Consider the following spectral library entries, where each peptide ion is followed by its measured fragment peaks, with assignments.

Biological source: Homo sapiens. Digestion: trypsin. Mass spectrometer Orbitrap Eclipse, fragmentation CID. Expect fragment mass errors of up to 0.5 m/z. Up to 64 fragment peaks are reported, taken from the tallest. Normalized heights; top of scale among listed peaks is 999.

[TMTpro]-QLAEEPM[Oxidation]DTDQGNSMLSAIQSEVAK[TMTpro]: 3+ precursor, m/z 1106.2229
	875.52 999 "b5 or b13²⁺"
	522.38 658 "y2"
	1222.20 588
	451.34 510 "y1"
	876.45 502
	965.59 435 "y6"
	1434.14 433 "b24²⁺"
	1398.65 409 "b23²⁺"
	1284.71 384
	837.50 357 "y5"
	919.35 302 "b14²⁺"
	966.80 298
	621.45 286 "y3"
	1236.75 276 "y9"
	1079.54 274
	838.58 258
	1237.75 254 "y9+i"
	1335.59 242 "b9"
	746.39 231 "b4"
	1078.71 220 "y7"
	975.75 214
	750.53 203 "y4"
	1340.29 199
	1177.04 182 "b19²⁺"
	1450.70 180 "b10"
	1578.70 176 "b11"
	1025.66 171
	1119.53 171 "b7"
	1076.24 162
	1041.01 160 "b16²⁺"
	1968.98 148
	1751.08 147
	1149.92 144
	1349.89 138 "y10"
	1234.91 136
	751.54 135
	874.80 133
	747.36 132 "b4+i"
	997.46 131
	1336.42 126 "b9+i"
	433.23 124 "b1"
	1350.94 121
	1033.67 121
	1232.36 118
	546.25 115 "b2"
	934.26 112 "y15²⁺"
	910.40 112
	1059.47 111
	1435.07 110
	1451.70 107 "b10+i"
	1206.54 107
	1058.17 106
	1238.61 106
	1178.00 105
	1082.40 103
	986.60 103
	1207.56 102
	523.31 100 "y2+i"
	1055.54 99
	1301.08 99
	976.47 95
	1032.08 95 "b16-H2O²⁺"
	877.48 94
	1087.69 93
Certainty: high

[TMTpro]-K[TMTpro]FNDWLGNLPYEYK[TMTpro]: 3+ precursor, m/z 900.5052
	849.32 999 "b9²⁺"
	792.71 655 "b8²⁺"
	1003.63 649 "y5"
	1004.56 491 "y5+i"
	557.54 303 "b4²⁺"
	1270.39 179
	849.97 173
	614.42 142 "y2"
	707.58 141
	1271.32 133
	835.36 133
	451.34 131 "y1"
	793.56 122
	706.82 121 "b6²⁺"
	1273.33 104
	1272.39 97
	502.81 85
	735.66 83 "b7²⁺"
	743.65 82 "y3"
	650.65 77 "b5²⁺"
	1287.83 76 "y8"
	1148.22 70
	1263.75 70
	827.13 68
	1697.97 68
	1044.02 62
	1005.48 60
	1288.71 60 "y8+i"
	744.45 59
	1116.69 58 "y6"
	1117.58 55
	615.32 55 "y2+i"
	1125.88 54
	1262.94 51
	1274.44 50
	784.14 48
	1113.60 46 "b4"
	830.63 44
	1289.63 44
	848.08 43
	698.58 43
	1236.90 43
	1118.46 42
	1265.27 41
	996.04 39
	1227.61 38
	502.12 38
	875.56 36
	1400.77 36 "y9"
	765.11 35
	1173.26 34
	859.39 34
	1111.84 33
	442.91 32 "b2²⁺"
	1413.76 32
	1128.95 31
	1300.83 31
	957.52 30
	1586.84 30 "y10"
	871.39 30
	1221.32 29
	452.48 29 "y1+i"
	844.39 29
	853.31 28
Certainty: high